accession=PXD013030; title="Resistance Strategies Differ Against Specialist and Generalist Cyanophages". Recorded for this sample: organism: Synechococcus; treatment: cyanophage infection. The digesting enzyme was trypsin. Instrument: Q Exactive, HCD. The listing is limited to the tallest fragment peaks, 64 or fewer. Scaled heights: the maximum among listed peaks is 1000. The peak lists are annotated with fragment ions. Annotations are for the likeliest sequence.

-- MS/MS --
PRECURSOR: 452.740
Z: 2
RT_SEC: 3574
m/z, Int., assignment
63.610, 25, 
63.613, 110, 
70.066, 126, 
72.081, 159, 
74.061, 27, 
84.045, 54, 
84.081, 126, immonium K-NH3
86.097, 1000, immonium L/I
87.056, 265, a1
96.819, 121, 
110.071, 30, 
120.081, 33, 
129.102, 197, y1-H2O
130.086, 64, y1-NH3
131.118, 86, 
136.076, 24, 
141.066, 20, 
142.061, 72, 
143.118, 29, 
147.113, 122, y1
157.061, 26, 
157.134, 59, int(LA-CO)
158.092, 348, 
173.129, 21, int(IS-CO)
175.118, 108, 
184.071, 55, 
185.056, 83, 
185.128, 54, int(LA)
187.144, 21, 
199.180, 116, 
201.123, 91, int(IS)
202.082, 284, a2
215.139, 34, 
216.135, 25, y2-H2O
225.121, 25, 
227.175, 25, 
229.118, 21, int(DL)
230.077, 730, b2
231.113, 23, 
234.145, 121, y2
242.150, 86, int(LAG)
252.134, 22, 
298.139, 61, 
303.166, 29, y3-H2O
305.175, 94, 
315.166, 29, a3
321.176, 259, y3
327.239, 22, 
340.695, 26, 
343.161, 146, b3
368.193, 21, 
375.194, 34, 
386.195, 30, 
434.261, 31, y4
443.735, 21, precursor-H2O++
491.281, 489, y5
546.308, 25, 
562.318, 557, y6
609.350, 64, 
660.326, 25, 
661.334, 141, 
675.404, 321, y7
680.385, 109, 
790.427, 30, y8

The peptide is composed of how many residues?
Its length is 9 residues.

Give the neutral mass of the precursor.
903.465 Da, obtained as 2 × (m/z − 1.00728).

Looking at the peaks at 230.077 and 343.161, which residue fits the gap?
Difference 113.084, in line with leucine or isoleucine (L/I) (residue mass 113.084).

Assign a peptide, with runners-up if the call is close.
{"(cam)-GDLAGISSK": "85%"}

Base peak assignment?
What appears at m/z 86.097 is immonium L/I, namely the immonium ion of leucine or isoleucine.

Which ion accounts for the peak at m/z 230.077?
m/z 230.077 = b2; the first 2 residues (GD), charge 1+.